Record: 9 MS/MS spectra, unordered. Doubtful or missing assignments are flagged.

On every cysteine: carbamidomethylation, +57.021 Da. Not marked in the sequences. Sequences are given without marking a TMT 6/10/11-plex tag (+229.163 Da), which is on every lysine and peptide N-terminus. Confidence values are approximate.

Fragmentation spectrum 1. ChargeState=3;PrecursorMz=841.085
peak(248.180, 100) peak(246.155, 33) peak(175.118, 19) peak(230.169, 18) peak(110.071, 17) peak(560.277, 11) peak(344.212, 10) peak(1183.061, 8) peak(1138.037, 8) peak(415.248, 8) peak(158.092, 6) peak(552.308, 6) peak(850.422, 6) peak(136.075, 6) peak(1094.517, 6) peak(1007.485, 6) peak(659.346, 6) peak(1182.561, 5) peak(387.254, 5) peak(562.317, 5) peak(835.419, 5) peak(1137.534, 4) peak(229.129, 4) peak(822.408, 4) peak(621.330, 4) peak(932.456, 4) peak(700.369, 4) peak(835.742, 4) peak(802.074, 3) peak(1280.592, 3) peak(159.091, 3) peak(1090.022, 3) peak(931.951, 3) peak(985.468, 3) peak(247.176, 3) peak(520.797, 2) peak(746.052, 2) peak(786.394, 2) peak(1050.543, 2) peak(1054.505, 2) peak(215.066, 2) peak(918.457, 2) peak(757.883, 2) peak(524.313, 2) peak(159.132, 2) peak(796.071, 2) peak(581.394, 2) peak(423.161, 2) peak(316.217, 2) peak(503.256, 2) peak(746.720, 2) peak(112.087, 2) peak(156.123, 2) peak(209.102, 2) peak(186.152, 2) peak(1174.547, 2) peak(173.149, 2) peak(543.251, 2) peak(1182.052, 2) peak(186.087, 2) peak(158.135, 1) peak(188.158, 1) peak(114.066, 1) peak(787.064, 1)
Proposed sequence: unassigned

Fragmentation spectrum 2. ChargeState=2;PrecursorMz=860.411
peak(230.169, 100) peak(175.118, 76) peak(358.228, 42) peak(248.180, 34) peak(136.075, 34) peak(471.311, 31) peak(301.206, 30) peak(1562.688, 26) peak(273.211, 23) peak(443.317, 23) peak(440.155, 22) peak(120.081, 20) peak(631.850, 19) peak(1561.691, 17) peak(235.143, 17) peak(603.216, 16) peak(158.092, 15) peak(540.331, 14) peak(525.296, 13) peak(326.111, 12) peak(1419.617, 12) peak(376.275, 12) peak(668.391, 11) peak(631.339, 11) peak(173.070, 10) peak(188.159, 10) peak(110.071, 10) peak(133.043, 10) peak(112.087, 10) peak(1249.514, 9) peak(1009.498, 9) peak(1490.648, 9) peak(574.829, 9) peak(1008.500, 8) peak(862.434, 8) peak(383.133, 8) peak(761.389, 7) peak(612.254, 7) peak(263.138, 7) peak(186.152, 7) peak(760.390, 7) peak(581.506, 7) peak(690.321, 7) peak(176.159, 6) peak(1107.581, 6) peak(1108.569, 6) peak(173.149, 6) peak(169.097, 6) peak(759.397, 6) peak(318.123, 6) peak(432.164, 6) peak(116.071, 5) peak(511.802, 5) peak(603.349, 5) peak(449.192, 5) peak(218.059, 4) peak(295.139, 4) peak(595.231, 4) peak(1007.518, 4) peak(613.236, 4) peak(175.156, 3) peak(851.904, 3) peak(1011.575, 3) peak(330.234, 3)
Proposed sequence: no reliable match

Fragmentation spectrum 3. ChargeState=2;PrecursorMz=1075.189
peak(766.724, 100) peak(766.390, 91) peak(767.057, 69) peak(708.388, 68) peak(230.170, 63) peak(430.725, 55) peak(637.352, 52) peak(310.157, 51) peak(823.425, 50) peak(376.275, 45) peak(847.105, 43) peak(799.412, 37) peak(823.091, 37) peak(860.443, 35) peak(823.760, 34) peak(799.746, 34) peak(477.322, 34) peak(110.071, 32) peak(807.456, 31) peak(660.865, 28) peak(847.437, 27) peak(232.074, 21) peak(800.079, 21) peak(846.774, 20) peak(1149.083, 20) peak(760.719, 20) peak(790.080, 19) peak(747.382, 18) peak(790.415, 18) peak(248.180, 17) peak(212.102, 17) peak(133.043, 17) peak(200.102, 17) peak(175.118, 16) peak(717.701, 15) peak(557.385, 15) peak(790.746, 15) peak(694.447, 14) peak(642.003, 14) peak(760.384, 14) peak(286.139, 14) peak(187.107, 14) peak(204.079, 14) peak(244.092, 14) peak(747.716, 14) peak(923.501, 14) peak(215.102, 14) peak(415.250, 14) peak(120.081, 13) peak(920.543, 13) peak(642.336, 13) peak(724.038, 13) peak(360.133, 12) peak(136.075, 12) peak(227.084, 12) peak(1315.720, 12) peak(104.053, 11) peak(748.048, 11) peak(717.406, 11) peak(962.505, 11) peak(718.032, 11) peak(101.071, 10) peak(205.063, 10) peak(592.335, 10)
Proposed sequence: no reliable match

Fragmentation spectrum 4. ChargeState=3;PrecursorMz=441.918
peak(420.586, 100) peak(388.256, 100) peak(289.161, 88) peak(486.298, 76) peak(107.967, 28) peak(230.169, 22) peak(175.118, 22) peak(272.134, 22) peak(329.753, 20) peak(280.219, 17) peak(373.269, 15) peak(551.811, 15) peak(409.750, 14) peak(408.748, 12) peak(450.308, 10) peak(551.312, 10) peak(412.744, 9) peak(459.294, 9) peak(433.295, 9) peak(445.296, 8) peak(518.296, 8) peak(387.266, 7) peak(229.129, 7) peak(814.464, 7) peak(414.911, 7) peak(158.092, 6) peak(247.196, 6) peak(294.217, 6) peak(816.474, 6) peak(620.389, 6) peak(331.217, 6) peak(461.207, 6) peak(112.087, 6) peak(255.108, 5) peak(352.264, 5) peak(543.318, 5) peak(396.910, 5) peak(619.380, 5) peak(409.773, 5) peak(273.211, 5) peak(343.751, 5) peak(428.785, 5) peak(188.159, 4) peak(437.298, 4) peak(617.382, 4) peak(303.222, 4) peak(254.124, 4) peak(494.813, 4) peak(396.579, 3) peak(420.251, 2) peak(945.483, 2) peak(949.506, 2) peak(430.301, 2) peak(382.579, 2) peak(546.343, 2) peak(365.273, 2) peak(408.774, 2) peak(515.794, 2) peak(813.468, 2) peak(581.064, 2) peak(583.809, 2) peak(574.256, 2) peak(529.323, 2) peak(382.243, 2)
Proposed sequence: KVSM[+15.9949]DNR, probability 0.70
Fragment assignments: 112.087 imm(R-NH3) | 158.092 y1-NH3+ | 175.118 y1+ | 230.169 intact tag | 272.134 y2-NH3+ | 289.161 y2+ | 294.217 b1++ | 343.751 b2++ | 387.266 b3++ | 420.586 precursor-CH4SO+++ | 518.296 b5++ | 574.256 y5-CH4SO+

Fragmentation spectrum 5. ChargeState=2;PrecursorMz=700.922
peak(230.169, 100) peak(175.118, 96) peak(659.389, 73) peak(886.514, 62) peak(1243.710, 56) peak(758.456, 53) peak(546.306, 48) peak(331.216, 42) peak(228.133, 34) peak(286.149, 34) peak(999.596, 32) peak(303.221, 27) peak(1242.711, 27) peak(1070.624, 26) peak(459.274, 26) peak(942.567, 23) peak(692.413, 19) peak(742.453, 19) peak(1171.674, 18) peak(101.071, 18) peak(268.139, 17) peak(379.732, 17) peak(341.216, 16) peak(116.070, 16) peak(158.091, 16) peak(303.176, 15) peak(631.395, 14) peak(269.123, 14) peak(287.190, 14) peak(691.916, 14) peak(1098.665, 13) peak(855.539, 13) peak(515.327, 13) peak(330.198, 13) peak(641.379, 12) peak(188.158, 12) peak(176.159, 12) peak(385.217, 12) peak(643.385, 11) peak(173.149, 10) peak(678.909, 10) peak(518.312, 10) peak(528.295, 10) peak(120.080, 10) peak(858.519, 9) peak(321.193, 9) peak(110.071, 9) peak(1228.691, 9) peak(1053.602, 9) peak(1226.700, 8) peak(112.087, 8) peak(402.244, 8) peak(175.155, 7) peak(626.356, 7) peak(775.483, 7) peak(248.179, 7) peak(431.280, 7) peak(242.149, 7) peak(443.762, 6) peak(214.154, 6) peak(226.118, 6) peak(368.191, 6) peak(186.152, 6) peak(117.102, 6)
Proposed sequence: no peptide assigned

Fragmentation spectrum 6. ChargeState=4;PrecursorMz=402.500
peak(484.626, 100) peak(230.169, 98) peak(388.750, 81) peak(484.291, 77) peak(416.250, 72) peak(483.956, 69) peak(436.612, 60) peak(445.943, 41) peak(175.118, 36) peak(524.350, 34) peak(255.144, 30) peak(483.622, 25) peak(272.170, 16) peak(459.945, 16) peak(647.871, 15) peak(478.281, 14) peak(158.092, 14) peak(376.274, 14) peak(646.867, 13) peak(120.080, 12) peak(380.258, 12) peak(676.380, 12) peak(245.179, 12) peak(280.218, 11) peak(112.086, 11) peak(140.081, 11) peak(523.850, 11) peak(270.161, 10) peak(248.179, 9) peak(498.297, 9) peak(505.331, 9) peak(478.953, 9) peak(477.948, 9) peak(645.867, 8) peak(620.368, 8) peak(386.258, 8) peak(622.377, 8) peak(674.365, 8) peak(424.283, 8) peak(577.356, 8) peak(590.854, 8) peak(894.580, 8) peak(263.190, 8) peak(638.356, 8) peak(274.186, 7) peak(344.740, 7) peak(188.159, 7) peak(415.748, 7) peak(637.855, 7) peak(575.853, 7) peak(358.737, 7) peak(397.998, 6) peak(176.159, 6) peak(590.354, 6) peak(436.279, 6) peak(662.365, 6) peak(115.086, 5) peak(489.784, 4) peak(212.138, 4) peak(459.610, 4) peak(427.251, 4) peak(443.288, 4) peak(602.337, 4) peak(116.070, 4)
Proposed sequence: KEDFKPR, probability 0.75
Fragment assignments: 112.086 imm(R-NH3) | 120.080 imm(F) | 158.092 y1-NH3+ | 175.118 y1+ | 230.169 intact tag | 255.144 y2-NH3+ | 272.170 y2+ | 358.737 b2++ | 388.750 y4++ | 397.998 precursor-H2O++++ | 416.250 b3++ | 445.943 b5+++ | 489.784 b4++

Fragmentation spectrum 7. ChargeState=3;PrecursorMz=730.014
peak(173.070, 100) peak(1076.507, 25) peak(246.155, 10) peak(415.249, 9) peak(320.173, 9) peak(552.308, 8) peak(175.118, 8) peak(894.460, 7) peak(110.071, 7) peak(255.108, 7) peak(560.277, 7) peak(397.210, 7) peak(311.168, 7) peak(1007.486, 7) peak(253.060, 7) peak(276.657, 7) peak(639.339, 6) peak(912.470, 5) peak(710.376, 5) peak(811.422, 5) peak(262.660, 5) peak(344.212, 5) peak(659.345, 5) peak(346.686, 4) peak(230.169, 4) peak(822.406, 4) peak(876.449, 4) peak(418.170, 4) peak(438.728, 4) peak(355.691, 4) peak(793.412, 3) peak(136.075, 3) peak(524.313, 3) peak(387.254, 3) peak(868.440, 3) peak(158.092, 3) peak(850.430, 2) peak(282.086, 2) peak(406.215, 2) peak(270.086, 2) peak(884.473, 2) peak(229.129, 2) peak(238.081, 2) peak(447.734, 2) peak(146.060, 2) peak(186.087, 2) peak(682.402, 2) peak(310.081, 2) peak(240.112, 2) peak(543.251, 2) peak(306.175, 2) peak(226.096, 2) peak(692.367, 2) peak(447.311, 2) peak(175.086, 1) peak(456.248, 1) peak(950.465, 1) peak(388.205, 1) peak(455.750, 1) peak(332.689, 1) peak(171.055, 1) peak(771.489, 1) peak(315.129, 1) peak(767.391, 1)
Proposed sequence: no reliable match

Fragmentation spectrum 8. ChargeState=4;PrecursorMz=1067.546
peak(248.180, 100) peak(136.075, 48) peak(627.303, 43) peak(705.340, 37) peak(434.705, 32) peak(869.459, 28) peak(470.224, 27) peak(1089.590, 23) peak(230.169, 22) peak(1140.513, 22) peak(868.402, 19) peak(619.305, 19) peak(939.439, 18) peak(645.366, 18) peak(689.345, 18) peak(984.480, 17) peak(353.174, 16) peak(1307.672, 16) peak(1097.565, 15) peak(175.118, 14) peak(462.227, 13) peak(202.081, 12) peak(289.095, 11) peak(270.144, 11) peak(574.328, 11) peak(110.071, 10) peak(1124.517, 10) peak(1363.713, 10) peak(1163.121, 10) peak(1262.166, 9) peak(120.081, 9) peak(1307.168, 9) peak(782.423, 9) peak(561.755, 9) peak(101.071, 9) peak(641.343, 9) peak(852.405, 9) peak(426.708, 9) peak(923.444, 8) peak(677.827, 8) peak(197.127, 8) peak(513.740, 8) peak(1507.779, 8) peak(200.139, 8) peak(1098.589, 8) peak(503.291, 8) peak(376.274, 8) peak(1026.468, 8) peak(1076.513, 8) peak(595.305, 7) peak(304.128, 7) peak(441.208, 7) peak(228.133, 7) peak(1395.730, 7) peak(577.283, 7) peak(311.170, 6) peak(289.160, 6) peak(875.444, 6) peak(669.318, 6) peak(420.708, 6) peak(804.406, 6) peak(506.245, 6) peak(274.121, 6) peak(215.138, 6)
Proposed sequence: unidentified

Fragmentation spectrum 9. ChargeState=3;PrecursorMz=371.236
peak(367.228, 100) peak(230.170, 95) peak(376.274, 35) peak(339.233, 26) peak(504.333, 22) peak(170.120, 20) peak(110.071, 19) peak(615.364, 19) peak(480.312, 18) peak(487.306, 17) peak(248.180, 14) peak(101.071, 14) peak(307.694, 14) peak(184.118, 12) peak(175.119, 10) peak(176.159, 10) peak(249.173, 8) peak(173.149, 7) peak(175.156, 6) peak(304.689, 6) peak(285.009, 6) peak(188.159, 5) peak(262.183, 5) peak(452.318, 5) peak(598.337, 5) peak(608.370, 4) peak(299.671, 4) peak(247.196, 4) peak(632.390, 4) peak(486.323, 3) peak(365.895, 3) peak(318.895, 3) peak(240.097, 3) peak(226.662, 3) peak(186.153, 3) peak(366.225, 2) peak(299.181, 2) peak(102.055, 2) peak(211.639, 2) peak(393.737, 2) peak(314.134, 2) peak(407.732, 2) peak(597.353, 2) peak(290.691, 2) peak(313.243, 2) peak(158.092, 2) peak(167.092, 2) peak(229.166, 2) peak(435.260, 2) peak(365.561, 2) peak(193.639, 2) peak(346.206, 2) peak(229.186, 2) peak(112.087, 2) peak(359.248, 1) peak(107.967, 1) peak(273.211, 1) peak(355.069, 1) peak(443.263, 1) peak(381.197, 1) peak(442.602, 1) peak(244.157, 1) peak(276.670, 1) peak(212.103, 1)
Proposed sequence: not identified

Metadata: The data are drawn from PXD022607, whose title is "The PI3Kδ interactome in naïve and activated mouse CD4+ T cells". This one is from Mus musculus. Protease used: trypsin. Fragmentation: HCD; instrument: Q Exactive Plus.